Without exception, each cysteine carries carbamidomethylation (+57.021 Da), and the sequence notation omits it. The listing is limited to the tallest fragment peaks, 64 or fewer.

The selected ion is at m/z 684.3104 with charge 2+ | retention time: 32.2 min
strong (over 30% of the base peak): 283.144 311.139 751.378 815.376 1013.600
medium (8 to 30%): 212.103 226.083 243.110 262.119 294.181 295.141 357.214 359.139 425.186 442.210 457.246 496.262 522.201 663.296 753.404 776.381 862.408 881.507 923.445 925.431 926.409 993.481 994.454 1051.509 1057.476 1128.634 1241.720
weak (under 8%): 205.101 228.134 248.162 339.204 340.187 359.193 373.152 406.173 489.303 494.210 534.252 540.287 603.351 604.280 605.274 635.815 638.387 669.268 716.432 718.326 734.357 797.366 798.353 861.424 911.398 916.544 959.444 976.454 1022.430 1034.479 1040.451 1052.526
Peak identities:
* 294.181 = y2
* 457.246 = y3
* 604.280 = y4
* 718.326 = y5
* 815.376 = y6
* 1057.476 = y8
* 311.139 = b2
* 425.186 = b3
* 751.378 = y6-CH4SO
* 798.353 = y6-NH3
* 926.409 = y7-NH3
* 993.481 = y8-CH4SO
* 1040.451 = y8-NH3
* 283.144 = a2
* 359.139 = int. PNM[+15.9949]
* 522.201 = int. PNM[+15.9949]Y
* 669.268 = int. PNM[+15.9949]YF
Assignment: YFNQPNM[+15.9949]YFK (confident)
Formula: C65H86N14O17S; Mass error: +3.4 ppm; Cleavages seen: 7 of 9; Precursor neutral mass: 1366.606 Da; Termini: one end was not made by the enzyme

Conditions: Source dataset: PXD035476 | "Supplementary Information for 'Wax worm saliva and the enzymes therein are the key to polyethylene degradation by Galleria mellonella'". Organism(s): Galleria mellonella. Recorded for this sample: material: saliva; time: larva; medium: beeswax. Protein digestion was performed with trypsin. Analysis was carried out on Q Exactive HF.